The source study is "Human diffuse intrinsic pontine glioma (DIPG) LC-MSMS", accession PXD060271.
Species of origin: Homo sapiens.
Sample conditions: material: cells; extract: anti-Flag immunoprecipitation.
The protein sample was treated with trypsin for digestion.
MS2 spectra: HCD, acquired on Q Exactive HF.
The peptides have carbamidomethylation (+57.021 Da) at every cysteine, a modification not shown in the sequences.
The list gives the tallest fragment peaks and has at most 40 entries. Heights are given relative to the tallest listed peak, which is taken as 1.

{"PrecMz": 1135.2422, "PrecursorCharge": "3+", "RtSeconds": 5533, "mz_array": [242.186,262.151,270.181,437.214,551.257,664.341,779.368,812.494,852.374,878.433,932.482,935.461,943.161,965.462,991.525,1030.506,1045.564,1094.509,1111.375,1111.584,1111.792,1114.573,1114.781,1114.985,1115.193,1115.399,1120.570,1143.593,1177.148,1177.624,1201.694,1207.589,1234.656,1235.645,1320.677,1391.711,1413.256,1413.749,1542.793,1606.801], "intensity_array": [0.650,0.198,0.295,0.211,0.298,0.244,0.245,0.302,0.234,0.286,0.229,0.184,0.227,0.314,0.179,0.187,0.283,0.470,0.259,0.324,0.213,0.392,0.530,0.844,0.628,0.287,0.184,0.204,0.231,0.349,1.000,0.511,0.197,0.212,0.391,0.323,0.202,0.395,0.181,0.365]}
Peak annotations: none made
Best candidate: unknown